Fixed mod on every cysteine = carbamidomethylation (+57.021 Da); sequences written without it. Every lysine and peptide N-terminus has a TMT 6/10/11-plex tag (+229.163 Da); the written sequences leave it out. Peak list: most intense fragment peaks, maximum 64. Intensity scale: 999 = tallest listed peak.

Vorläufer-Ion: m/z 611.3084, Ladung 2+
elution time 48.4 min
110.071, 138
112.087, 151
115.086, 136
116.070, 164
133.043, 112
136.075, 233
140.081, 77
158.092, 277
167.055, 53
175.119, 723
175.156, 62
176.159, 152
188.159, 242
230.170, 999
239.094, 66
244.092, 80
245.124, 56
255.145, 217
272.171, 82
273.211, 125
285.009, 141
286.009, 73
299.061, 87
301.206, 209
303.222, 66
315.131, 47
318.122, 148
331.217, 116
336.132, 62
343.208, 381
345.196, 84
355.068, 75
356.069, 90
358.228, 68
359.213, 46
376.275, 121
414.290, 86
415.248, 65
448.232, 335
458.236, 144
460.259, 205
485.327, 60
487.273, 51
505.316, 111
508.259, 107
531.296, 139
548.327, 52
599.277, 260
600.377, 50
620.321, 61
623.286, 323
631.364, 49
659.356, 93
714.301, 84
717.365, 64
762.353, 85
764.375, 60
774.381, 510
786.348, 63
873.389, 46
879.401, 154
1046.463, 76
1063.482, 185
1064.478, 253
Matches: {"TEAQDLCR": "secure"}
PTMs: only the fixed ones
Formula: C46[13C]4H85N14[15N]O18S
Calculated monoisotopic mass: 1220.6022 Da
Mass error: +0.0 ppm
Matched intensity: 42%
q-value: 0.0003
From protein: 182 kDa tankyrase-1-binding protein (TNKS1BP1, Q9C0C2)
Organism: Homo sapiens
Observed mass: 1220.602 Da
Annotated peaks: 175.119 -> y1 +R; 448.232 -> y3 +LC; 762.353 -> y6 +AQD; 331.217 -> b1 +T; 460.259 -> b2 +E; 531.296 -> b3 +A; 659.356 -> b4 +Q; 774.381 -> b5 +D; 158.092 -> y1-17; 318.122 -> y2-17; 873.389 -> y7-18; 303.222 -> a1; 631.364 -> a4; 315.131 -> internal-AQD; 112.087 -> immonium R-17; 133.043 -> immonium C(cam); 230.170 -> tag ion

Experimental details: Species sampled: Homo sapiens. Sample details: strain: KKU-100; material: biliary tract cancer cells; extract: whole proteome. enzyme=trypsin. MS/MS acquired on Q Exactive.